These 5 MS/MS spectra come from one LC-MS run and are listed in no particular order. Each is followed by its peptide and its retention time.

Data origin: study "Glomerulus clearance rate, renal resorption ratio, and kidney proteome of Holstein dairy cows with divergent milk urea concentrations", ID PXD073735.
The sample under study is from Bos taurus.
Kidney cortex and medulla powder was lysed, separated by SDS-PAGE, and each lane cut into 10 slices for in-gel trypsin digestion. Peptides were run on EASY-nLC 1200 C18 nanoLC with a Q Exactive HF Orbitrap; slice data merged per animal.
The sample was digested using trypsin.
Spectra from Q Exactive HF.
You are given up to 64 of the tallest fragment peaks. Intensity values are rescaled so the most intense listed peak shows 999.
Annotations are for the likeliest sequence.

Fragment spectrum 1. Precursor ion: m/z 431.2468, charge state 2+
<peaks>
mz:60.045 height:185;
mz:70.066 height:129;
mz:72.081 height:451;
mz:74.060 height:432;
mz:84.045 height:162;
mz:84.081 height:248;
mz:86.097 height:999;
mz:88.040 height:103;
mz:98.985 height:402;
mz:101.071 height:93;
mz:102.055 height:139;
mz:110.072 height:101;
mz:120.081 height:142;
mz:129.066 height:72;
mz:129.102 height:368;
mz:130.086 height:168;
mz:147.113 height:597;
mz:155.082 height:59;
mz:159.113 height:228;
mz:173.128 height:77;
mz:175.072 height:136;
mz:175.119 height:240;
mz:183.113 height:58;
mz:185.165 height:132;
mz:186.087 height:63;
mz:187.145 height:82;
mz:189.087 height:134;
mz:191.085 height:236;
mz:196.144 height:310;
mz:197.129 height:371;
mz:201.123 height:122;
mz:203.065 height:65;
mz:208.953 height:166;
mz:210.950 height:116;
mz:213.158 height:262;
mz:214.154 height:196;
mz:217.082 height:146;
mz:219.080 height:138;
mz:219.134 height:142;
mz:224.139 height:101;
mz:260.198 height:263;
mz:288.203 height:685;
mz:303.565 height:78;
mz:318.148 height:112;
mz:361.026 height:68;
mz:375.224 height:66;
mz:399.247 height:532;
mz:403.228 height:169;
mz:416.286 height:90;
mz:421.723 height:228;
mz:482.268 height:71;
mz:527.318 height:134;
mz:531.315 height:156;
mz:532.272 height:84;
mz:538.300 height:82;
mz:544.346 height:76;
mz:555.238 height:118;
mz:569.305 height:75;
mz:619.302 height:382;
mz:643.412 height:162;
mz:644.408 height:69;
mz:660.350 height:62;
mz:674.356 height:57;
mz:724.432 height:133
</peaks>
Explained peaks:
m/z 147.113: y(1) +K
m/z 260.198: y(2) +L
m/z 416.286: y(4) +GV
m/z 544.346: y(5) +Q
m/z 643.412: y(6) +V
m/z 219.080: b(2) +M[Oxidation]A
m/z 318.148: b(3) +V
m/z 129.102: y(1)-H2O
m/z 130.086: y(1)-NH3
m/z 527.318: y(5)-NH3
m/z 155.082: b(2)-CH4SO
m/z 538.300: b(6)-CH4SO
m/z 191.085: a(2)
m/z 399.247: parent-CH4SO++
m/z 72.081: imm V
m/z 84.045: imm Q-NH3
m/z 84.081: imm K-NH3
m/z 86.097: imm L/I
m/z 101.071: imm Q
Candidate: M[Oxidation]AVQGVLK [almost certain, 99%]
Elution time: 22.2 minutes

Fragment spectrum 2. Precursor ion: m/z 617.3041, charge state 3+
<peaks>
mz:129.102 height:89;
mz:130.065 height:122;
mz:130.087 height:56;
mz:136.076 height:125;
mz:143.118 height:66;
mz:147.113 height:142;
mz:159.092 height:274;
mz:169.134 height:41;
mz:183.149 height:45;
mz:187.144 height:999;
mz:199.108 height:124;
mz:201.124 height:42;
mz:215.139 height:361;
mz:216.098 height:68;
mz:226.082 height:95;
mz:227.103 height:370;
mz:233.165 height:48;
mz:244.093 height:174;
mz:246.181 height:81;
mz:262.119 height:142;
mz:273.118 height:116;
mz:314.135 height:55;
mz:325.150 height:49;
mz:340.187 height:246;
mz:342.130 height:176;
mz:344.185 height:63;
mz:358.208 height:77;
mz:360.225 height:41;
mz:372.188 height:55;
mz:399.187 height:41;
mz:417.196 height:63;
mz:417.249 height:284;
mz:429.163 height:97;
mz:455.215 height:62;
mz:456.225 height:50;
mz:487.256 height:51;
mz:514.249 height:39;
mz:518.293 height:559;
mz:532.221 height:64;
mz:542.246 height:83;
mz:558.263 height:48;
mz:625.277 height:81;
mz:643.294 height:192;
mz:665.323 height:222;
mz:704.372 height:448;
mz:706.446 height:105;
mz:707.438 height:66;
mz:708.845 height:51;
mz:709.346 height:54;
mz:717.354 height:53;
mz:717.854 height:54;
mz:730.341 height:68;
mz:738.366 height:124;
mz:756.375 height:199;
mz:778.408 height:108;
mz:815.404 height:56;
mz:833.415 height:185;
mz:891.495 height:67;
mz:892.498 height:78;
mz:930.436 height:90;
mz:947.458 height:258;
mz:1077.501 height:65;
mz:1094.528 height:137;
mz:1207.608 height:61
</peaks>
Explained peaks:
m/z 147.113: y(1) +K
m/z 246.181: y(2) +V
m/z 360.225: y(3) +N
m/z 417.249: y(4) +G
m/z 518.293: y(5) +T
m/z 704.372: y(6) +W
m/z 833.415: y(7) +E
m/z 947.458: y(8) +N
m/z 1094.528: y(9) +F
m/z 1207.608: y(10) +L
m/z 717.354: y(12)++ +PE
m/z 215.139: b(2) +TL
m/z 417.196: b(4) +SD
m/z 514.249: b(5) +P
m/z 643.294: b(6) +E
m/z 756.375: b(7) +L
m/z 129.102: y(1)-H2O
m/z 130.087: y(1)-NH3
m/z 815.404: y(7)-H2O
m/z 930.436: y(8)-NH3
m/z 1077.501: y(9)-NH3
m/z 708.845: y(12)-NH3++
m/z 399.187: b(4)-H2O
m/z 625.277: b(6)-H2O
m/z 738.366: b(7)-H2O
m/z 187.144: a(2)
m/z 199.108: internal-PE-CO
m/z 201.124: internal-LS
m/z 216.098: internal-NE-CO
m/z 226.082: internal-NE-H2O
m/z 227.103: internal-PE
m/z 244.093: internal-NE
m/z 262.119: internal-FN
m/z 273.118: internal-TGN
m/z 340.187: internal-PEL
m/z 342.130: internal-DPE
m/z 372.188: internal-TGNV
m/z 429.163: internal-SDPE
m/z 455.215: internal-DPEL
m/z 487.256: internal-PELF
m/z 730.341: internal-PELFNE
m/z 159.092: imm W
m/z 709.346: y(12)-NH3++ M+1
m/z 717.854: y(12)++ M+1
Candidate: TLSDPELFNEWTGNVK [almost certain, 99%]
Elution time: 68.7 minutes

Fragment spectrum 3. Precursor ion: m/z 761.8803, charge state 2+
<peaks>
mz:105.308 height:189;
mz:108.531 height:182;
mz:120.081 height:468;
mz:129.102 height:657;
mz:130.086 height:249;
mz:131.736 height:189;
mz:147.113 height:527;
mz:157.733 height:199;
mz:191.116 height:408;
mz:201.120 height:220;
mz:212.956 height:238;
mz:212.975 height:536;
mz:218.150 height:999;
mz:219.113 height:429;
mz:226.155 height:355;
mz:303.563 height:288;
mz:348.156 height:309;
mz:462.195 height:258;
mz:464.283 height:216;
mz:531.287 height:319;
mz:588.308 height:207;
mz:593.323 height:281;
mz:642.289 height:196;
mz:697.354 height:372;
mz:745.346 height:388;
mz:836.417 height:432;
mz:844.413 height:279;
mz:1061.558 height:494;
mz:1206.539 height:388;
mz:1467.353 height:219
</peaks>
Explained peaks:
m/z 147.113: y(1) +K
m/z 218.150: y(2) +A
m/z 464.283: y(4) +FV
m/z 593.323: y(5) +E
m/z 836.417: y(8) +GAD
m/z 1061.558: y(10) +PK
m/z 531.287: y(10)++
m/z 588.308: y(11)++ +N
m/z 219.113: b(2) +FA
m/z 348.156: b(3) +E
m/z 462.195: b(4) +N
m/z 1206.539: b(11)
m/z 129.102: y(1)-H2O
m/z 130.086: y(1)-NH3
m/z 201.120: y(2)-NH3
m/z 191.116: a(2)
m/z 226.155: internal-PK
m/z 120.081: imm F
Candidate: FAENPKGADEFVAK [almost certain, 99%]
Elution time: 32.3 minutes

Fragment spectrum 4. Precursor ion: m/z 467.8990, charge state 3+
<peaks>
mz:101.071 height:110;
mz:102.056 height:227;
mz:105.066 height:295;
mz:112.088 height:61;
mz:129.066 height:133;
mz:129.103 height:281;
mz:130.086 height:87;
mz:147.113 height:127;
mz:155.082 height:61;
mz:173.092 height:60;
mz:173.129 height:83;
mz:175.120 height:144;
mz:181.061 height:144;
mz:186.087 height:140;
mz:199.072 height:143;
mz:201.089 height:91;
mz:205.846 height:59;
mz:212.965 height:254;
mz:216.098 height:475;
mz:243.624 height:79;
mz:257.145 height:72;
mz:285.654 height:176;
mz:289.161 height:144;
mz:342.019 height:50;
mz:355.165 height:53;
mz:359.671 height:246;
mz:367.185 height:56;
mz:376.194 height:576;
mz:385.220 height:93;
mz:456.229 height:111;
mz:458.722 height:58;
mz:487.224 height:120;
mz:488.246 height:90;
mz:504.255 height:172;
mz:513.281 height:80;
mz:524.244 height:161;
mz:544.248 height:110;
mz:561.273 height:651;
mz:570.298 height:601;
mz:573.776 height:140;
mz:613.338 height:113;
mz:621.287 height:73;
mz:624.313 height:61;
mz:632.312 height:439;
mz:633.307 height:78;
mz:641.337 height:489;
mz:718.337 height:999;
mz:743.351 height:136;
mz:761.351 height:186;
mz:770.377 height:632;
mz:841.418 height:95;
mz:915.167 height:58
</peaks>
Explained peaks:
m/z 175.120: y(1) +R
m/z 289.161: y(3) +GG
m/z 376.194: y(4) +S
m/z 504.255: y(5) +Q
m/z 561.273: y(6) +G
m/z 632.312: y(7) +A
m/z 761.351: y(8) +E
m/z 385.220: b(3) +RVE
m/z 513.281: b(4) +Q
m/z 257.145: b(4)++
m/z 570.298: b(5) +G
m/z 285.654: b(5)++
m/z 641.337: b(6) +A
m/z 770.377: b(7) +E
m/z 841.418: b(8) +A
m/z 487.224: y(5)-NH3
m/z 243.624: y(5)-H2O++
m/z 544.248: y(6)-NH3
m/z 743.351: y(8)-H2O
m/z 624.313: b(6)-NH3
m/z 613.338: a(6)
m/z 129.066: internal-GA
m/z 173.092: internal-AE-CO
m/z 186.087: internal-QG
m/z 201.089: internal-AE
m/z 216.098: internal-QS
m/z 101.071: imm Q
m/z 102.056: imm E
m/z 112.088: imm R-NH3
Candidate: RVEQGAEAGQSGGR [almost certain, 99%]
Elution time: 8.2 minutes

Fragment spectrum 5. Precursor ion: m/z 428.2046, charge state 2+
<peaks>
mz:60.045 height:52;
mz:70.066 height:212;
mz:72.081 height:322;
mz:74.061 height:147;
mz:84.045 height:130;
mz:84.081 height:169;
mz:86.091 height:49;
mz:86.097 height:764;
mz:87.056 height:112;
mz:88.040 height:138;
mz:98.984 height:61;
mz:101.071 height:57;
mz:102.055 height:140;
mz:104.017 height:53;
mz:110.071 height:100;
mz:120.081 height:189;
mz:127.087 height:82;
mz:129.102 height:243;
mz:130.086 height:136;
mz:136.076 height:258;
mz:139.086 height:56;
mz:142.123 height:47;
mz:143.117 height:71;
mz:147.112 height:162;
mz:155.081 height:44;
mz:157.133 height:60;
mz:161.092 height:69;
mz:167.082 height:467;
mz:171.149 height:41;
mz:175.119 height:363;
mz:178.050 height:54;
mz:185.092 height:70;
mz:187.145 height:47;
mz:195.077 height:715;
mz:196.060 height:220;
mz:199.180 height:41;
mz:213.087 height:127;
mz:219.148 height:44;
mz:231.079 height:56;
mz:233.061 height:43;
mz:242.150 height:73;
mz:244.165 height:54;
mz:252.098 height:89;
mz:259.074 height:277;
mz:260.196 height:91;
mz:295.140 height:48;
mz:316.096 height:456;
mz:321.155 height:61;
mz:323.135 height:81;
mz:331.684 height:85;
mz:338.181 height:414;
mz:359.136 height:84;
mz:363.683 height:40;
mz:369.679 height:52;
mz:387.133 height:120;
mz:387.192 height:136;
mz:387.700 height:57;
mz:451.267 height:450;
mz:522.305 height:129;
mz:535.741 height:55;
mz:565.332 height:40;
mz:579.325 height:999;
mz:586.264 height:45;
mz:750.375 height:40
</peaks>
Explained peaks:
m/z 175.119: y(1) +R
m/z 338.181: y(2) +Y
m/z 451.267: y(3) +L
m/z 522.305: y(4) +A
m/z 579.325: y(5) +G
m/z 363.683: y(6)++ +M[Oxidation]
m/z 321.155: y(2)-NH3
m/z 331.684: y(6)-CH4SO++
m/z 213.087: b(2)-CH4SO
m/z 259.074: b(2)-H2O
m/z 316.096: b(3)-H2O
m/z 387.133: b(4)-H2O
m/z 102.055: a(1)
m/z 242.150: internal-GAL
m/z 84.045: imm E-H2O
m/z 86.097: imm L/I
m/z 136.076: imm Y
Candidate: EM[Oxidation]GALYR [almost certain, 99%]
Elution time: 18.2 minutes